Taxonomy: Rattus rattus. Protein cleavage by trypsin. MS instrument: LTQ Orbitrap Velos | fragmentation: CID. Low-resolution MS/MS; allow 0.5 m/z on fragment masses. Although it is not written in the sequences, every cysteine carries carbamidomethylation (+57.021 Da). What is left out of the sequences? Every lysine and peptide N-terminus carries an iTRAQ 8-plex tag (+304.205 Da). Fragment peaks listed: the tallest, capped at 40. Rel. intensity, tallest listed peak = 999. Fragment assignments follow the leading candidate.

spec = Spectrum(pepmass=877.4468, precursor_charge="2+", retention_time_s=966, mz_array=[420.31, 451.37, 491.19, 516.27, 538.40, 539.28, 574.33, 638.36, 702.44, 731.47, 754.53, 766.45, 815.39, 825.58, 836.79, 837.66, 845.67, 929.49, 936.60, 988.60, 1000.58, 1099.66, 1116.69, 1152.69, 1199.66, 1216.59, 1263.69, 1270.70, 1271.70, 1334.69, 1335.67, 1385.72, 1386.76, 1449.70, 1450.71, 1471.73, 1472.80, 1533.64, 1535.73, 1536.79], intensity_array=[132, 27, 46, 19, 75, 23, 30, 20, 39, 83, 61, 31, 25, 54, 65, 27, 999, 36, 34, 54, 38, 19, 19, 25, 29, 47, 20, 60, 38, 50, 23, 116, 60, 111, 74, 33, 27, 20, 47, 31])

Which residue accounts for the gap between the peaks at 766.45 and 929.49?
Measured gap 163.04 versus residue mass 163.06: a match to tyrosine (Y).

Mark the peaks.
451.37 y1, 538.40 y2, 754.53 y4, 825.58 y5, 988.60 y6, 1116.69 y7, 1263.69 y8, 1334.69 y9, 420.31 b1, 491.19 b2, 638.36 b3, 766.45 b4, 929.49 b5, 1000.58 b6, 1216.59 b8, 1099.66 y7-NH3, 1199.66 b8-NH3, 539.28 y2 iso1, 1335.67 y9 iso1

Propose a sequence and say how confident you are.
DAM[Oxidation]QYASESK
How sure: very high, 99%

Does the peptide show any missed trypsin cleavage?
No.

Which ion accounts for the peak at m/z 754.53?
m/z 754.53, ion y4, the last 4 residues (SESK), charge 1+.

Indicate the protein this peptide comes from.
Clathrin heavy chain 1 (Cltc, P11442, Rattus norvegicus), residues 1536 to 1545.

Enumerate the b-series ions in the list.
b1, b2, b3, b4, b5, b6 and b8.